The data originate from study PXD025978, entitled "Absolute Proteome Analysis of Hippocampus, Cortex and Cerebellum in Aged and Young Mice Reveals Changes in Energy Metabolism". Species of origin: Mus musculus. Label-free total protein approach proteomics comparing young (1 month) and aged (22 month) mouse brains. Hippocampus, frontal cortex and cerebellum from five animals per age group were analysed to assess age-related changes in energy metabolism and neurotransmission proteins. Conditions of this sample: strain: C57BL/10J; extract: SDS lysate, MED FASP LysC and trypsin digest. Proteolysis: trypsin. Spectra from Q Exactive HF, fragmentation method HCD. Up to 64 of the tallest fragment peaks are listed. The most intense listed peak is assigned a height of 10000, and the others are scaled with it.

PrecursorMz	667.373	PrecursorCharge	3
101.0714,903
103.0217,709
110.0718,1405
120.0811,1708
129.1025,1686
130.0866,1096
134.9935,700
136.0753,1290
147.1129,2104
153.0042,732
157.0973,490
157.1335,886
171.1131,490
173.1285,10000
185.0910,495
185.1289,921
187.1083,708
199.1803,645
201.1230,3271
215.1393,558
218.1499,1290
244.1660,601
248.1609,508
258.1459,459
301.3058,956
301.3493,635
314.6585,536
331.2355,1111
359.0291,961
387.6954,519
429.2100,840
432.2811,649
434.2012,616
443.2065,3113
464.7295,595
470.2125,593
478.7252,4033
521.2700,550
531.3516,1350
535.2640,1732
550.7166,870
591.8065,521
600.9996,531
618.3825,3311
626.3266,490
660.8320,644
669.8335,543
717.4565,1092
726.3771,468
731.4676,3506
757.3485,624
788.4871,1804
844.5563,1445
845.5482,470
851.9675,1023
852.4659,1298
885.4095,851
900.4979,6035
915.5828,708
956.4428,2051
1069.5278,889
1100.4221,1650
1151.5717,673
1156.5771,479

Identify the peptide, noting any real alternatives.
SLPSARTDEQALLSSILAK
How sure: secure
Alternative assignments: none

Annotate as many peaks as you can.
- imm Q, 101.0714
- y1-18, 129.1025
- y1-17, 130.0866
- y1, 147.1129
- internal PS-28, 157.0973
- internal AL-28, 157.1335
- a2, 173.1285
- internal PS, 185.0910
- internal AL, 185.1289
- b2, 201.1230
- y2, 218.1499
- y3, 331.2355
- y5, 531.3516
- y6, 618.3825
- b12-18^2, 626.3266
- b14-18^2, 726.3771
- y7, 731.4676
- y8, 844.5563
- y16^2, 851.9675
- y16^2 iso1, 852.4659
- y17^2, 900.4979
- y9, 915.5828
- b11, 1156.5771

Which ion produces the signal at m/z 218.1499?
At m/z 218.1499 the ion is y2, which denotes the last 2 residues (AK), charge 1+.

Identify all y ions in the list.
y1, y2, y3, y5, y6, y7, y8, y9, y16 and y17.

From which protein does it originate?
Ragulator complex protein LAMTOR1 (Lamtor1, Q9CQ22), residues 42 to 60.